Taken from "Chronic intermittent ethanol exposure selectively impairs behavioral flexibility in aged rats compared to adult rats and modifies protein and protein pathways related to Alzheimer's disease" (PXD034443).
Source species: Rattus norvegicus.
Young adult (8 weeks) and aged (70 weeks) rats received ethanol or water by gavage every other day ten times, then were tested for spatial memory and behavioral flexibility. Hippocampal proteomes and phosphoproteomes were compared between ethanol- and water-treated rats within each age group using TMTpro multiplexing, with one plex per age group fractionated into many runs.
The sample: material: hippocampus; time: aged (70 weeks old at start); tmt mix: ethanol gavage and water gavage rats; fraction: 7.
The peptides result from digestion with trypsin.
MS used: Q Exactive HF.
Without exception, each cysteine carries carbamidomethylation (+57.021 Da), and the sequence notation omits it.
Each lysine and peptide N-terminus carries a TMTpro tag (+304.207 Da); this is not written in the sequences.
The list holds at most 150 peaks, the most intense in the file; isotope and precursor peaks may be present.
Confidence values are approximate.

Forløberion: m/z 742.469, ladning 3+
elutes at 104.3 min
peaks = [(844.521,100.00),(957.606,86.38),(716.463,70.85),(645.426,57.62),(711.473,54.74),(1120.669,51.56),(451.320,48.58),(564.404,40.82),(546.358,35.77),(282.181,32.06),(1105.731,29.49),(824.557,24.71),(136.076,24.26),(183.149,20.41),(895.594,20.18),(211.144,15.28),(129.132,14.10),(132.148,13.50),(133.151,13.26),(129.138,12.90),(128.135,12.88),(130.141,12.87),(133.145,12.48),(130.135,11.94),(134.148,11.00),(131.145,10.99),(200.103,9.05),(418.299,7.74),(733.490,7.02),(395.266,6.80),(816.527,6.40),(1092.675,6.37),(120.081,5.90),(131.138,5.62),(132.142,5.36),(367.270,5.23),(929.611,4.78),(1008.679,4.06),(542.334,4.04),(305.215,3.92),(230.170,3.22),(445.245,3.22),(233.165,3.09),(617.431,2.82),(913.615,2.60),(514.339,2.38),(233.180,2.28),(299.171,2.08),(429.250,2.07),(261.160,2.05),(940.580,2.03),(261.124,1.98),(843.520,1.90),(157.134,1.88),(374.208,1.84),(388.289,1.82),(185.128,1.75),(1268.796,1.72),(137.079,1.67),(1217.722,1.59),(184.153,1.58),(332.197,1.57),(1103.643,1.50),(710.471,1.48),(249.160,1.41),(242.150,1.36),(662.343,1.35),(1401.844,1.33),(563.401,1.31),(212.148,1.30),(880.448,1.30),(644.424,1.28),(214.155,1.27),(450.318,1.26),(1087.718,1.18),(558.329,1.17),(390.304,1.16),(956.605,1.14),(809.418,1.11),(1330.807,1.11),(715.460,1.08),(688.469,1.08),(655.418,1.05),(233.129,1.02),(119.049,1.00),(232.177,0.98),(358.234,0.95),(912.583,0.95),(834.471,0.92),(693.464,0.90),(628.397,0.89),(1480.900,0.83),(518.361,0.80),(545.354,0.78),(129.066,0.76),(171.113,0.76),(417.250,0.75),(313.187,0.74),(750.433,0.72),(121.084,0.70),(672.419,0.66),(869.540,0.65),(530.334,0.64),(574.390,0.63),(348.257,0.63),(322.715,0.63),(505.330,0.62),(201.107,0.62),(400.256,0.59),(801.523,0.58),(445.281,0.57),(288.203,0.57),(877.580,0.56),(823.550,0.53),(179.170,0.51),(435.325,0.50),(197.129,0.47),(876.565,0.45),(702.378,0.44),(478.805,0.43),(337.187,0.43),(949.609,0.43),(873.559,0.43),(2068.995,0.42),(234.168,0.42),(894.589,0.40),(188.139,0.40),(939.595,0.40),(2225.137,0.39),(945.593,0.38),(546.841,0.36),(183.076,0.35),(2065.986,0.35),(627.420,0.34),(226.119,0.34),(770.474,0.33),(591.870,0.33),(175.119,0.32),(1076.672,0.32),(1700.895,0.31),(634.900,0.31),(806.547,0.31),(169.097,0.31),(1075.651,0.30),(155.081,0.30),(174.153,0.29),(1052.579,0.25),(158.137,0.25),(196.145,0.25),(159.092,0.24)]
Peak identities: y1 +K (451.320), y2 +I (564.404), y3 +F (711.473), y4 +I (824.557), y5 +A (895.594), y6 +I (1008.679), y7 +P (1105.731), y8 +Y (1268.796), y8++ (634.900), b1 +L (418.299), b2 +Q (546.358), b3 +V (645.426), b4 +A (716.463), b5 +Q (844.521), b6 +L (957.606), b7 +Y (1120.669), b8 +P (1217.722), b9 +I (1330.807), b10 +A (1401.844), y3-H2O (693.464), y4-H2O (806.547), b3-H2O (627.420), b3-NH3 (628.397), b6-H2O (939.595), b6-NH3 (940.580), b7-NH3 (1103.643), a1 (390.304), a2 (518.361), a3 (617.431), a4 (688.469), a5 (816.527), a6 (929.611), a7 (1092.675), internal IA-CO (157.134), internal VA (171.113), internal PI-CO (183.149), internal IA (185.128), internal AQ (200.103), internal PI (211.144), internal QL-CO (214.155), internal YP-CO (233.129), internal IF-CO (233.165), internal QL (242.150), internal YP (261.124), internal IF (261.160), internal PIA (282.181), internal QVA (299.171), internal AQL (313.187), internal AIF (332.197), internal LYP (374.208), internal PIAI (395.266), internal YPIA (445.245), internal IAIF (445.281), internal PIAIF (542.334), internal PIAIFI (655.418), imm. F (120.081), imm. Y (136.076), cleaved tag (305.215), reporter ion (128.135), reporter ion (129.132), reporter ion (129.138), reporter ion (130.135), reporter ion (130.141), reporter ion (131.138), reporter ion (131.145), reporter ion (132.142), reporter ion (132.148), reporter ion (133.145), reporter ion (133.151), reporter ion (134.148), imm. F 13C (121.084), imm. Y 13C (137.079), internal IA-CO 13C (158.137), internal PI-CO 13C (184.153), internal AQ 13C (201.107), internal PI 13C (212.148), internal IF-CO 13C (234.168)
Putative peptide: LQVAQLYPIAIFIK (0.99)
Calculated mass: 2224.3844 Da
Backbone bonds with an ion: 13 of 13
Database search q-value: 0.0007
Protein: Disks large homolog 2 (Dlg2, Q63622)
Protein positions: 766-779
Taxon: Rattus norvegicus